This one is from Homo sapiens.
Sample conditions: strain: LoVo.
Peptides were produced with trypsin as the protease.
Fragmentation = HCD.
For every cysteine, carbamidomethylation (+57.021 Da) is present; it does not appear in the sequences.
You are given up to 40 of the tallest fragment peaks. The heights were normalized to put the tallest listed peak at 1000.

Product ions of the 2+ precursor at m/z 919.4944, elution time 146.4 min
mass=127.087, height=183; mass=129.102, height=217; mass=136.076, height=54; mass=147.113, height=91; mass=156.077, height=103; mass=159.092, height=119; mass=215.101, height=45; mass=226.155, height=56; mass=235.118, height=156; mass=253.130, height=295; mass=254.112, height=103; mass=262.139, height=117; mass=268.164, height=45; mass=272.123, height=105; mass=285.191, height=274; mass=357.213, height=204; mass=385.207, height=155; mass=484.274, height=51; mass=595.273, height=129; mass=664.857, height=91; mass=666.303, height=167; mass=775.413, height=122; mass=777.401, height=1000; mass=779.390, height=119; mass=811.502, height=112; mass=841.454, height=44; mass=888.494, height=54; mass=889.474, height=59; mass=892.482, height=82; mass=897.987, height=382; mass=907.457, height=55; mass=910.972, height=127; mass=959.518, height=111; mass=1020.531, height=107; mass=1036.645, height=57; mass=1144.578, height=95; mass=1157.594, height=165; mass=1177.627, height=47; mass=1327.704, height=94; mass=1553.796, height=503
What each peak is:
  129.102 a1
  147.113 y1
  226.155 int(KP)
  262.139 y2
  268.164 b2-NH3
  285.191 b2
  595.273 y5
  666.303 y6
  777.401 y14 2+
  779.390 y7
  841.454 y15 2+
  892.482 y8
  910.972 prec-NH3 2+
  1020.531 y9
  1157.594 y10
  1327.704 y12
  1553.796 y14
Match: (carb)-LKPEGLHQLLAGFEDK (near certain, 99%)
Mods: carbamylation on the N-terminus
Molecular formula: C83H132N22O25
Monoisotopic mass: 1836.9734 Da
Explained intensity: 55%
Bond coverage: 11 of 15
Species: Homo sapiens
Neutral mass: 1836.974 Da
Stretches of unproven order: P3-E4, G5-L6, G12-E14